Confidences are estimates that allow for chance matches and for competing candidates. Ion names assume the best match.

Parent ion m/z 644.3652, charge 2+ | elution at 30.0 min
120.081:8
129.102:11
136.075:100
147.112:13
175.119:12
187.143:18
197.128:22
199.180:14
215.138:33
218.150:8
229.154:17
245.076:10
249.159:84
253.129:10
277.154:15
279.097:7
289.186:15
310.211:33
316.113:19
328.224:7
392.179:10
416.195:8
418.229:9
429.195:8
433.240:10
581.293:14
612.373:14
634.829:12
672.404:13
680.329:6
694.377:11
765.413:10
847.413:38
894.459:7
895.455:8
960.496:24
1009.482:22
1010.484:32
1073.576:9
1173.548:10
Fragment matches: 129.102 [y1-H2O], 147.112 [y1], 187.143 [a2], 197.128 [b2-H2O], 215.138 [b2], 310.211 [b3-H2O], 316.113 [int(GEE)], 328.224 [b3], 429.195 [int(IGEE)], 433.240 [y4], 847.413 [y8], 960.496 [y9], 1073.576 [y10]
Sequences that fit:
* ITIIGEEVSAQK [fairly high]
Mods: none
Formula: C56H98N14O20
Calculated mass: 1286.7082 Da
Backbone bonds with an ion: 5 of 11
Protein's organism: Arabidopsis thaliana
Observed mass: 1286.716 Da
Termini: one end was not made by the enzyme
Order taken from the database: I1-T2, G5-V8, S9-Q11

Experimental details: Sampled organism(s): Arabidopsis thaliana. Sample details: material: anthers; time: flower stage 12-15; genotype: QQS overexpression (35S:QQS-GFP); extract: anti-GFP immunoprecipitation. The peptides come from proteins digested with trypsin. Recorded with HCD fragmentation (instrument: LTQ).